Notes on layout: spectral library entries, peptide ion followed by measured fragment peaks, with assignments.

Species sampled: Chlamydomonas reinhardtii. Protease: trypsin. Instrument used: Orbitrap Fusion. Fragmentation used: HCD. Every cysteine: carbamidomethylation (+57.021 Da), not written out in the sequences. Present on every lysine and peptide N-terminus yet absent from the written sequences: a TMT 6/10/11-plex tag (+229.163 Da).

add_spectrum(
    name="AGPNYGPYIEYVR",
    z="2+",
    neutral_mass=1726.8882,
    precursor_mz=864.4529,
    ions=[(136.076, 240, "immonium Y"), (175.119, 649, "y1"), (230.171, 1000, "cleaved tag"), (233.129, 144), (257.161, 140, "y2-NH3"), (273.213, 489, "a1"), (301.208, 740, "b1"), (358.229, 523, "b2"), (437.251, 371, "y3"), (569.326, 345, "b4"), (704.393, 236, "a5"), (705.401, 265), (732.392, 255, "b5"), (733.396, 325), (789.411, 526, "b6"), (790.416, 642), (856.448, 246), (856.945, 686), (940.499, 225), (996.519, 186, "y8"), (997.521, 459), (1049.534, 142, "b8"), (1050.532, 385), (1160.584, 193), (1161.589, 241), (1163.623, 163), (1164.614, 206), (1292.660, 285), (1293.659, 460), (1371.681, 214), (1372.682, 464), (1428.709, 410), (1429.705, 923), (1456.725, 174), (1500.745, 379), (1555.772, 150), (1571.784, 172), (1572.778, 834), (1574.789, 694), (1575.787, 801)]
)
How sure: confident

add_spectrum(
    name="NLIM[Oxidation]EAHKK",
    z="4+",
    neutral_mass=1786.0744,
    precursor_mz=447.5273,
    ions=[(110.071, 89, "immonium H"), (136.076, 96), (159.092, 490), (187.087, 60), (230.170, 209, "cleaved tag"), (259.107, 78), (265.679, 95), (290.869, 112, "y3^3+"), (314.548, 73, "y4^3+"), (344.213, 371, "b1"), (359.029, 96), (361.027, 274), (367.271, 278, "y2^2+"), (376.276, 229, "y1"), (429.303, 176, "a2"), (431.527, 270, "precursor-CH4SO^4+"), (431.777, 189, "precursor-CH4SO^4+ iso1"), (433.298, 107), (435.800, 670, "y3^2+"), (457.298, 1000, "b2"), (471.319, 335, "y4^2+"), (523.661, 57), (526.835, 95, "y5-H2O^2+"), (530.353, 84), (535.840, 345, "y5^2+"), (542.388, 82, "a3"), (546.309, 297), (570.382, 403, "b3"), (577.359, 592, "y6-CH4SO^2+"), (579.416, 68), (589.351, 218), (609.358, 162, "y6^2+"), (617.347, 499), (650.337, 171), (653.422, 74, "b4-CH4SO"), (716.476, 101), (782.461, 83, "b5-CH4SO"), (787.515, 61), (916.556, 65), (999.596, 92)]
)
How sure: confident

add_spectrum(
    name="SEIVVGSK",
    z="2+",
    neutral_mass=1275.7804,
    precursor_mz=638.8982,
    ions=[(147.077, 48), (173.150, 59), (176.160, 34), (230.171, 510, "cleaved tag"), (289.208, 49, "a1"), (317.202, 155, "b1"), (376.276, 168, "y1"), (418.250, 86, "a2"), (446.246, 524, "b2"), (463.310, 131, "y2"), (520.331, 633, "y3"), (530.324, 85), (531.334, 123, "a3"), (558.335, 34), (559.330, 526, "b3"), (619.399, 607, "y4"), (623.896, 60), (629.389, 48), (629.895, 287, "precursor-H2O^2+"), (658.399, 702, "b4"), (700.387, 78), (718.468, 499, "y5"), (729.474, 48, "a5"), (735.926, 34), (749.923, 45), (757.468, 446, "b5"), (787.417, 33), (813.962, 56), (814.484, 159, "b6"), (831.553, 251, "y6"), (901.524, 77, "b7"), (919.527, 101), (960.595, 130, "y7"), (1047.631, 214), (1101.654, 41), (1104.655, 78), (1118.648, 70), (1119.662, 569), (1121.673, 351), (1122.673, 1000)]
)
How sure: confident

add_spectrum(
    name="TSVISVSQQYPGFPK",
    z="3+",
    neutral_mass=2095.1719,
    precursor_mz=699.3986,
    ions=[(120.081, 37, "immonium F"), (136.076, 89, "immonium Y"), (155.082, 101, "int(PG)"), (216.098, 105, "int(SQ)"), (230.171, 54, "cleaved tag"), (237.168, 35, "y2^2+"), (256.130, 33), (257.125, 50, "int(QQ)"), (274.157, 36), (302.150, 75, "int(PGF)"), (327.130, 52), (344.157, 63, "int(SQQ)"), (350.216, 93), (359.221, 38), (376.276, 63, "y1"), (387.739, 116, "y5^2+"), (399.750, 75), (443.271, 39), (452.272, 43), (473.329, 794, "y2"), (517.319, 126, "b3"), (580.330, 78), (620.398, 81, "y3"), (630.403, 246, "b4"), (661.863, 54), (677.419, 159, "y4"), (717.436, 299, "b5"), (773.469, 35), (774.473, 1000, "y5"), (788.510, 36, "a6"), (798.494, 147, "b6-H2O"), (816.504, 284, "b6"), (885.527, 66, "b7-H2O"), (903.537, 195, "b7"), (937.535, 104, "y6"), (1013.582, 50, "b8-H2O"), (1031.592, 113, "b8"), (1048.609, 42), (1159.653, 169, "b9"), (1322.719, 80, "b10")]
)
How sure: confident

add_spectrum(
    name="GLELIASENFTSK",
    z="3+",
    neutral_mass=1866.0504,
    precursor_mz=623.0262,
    ions=[(120.081, 348, "immonium F"), (136.076, 137), (173.475, 262), (200.092, 100), (230.171, 246, "cleaved tag"), (299.161, 102), (376.276, 682, "y1"), (378.249, 141), (382.196, 221), (400.208, 113), (433.298, 201), (463.308, 699, "y2"), (471.740, 153), (480.748, 107), (523.347, 172), (529.318, 341, "b3"), (541.321, 136), (564.358, 771, "y3"), (642.403, 1000, "b4"), (660.371, 205), (661.366, 220, "y10-NH3^2+"), (695.432, 259), (711.427, 261, "y4"), (724.427, 98), (731.409, 268), (732.408, 387), (755.489, 662, "b5"), (794.503, 111), (825.464, 204, "y5"), (826.528, 426, "b6"), (845.488, 258), (859.438, 121), (895.558, 151, "b7-H2O"), (913.561, 132, "b7"), (942.469, 170), (946.544, 290), (960.483, 166), (1024.542, 121), (1042.604, 154, "b8"), (1156.644, 182, "b9")]
)
How sure: confident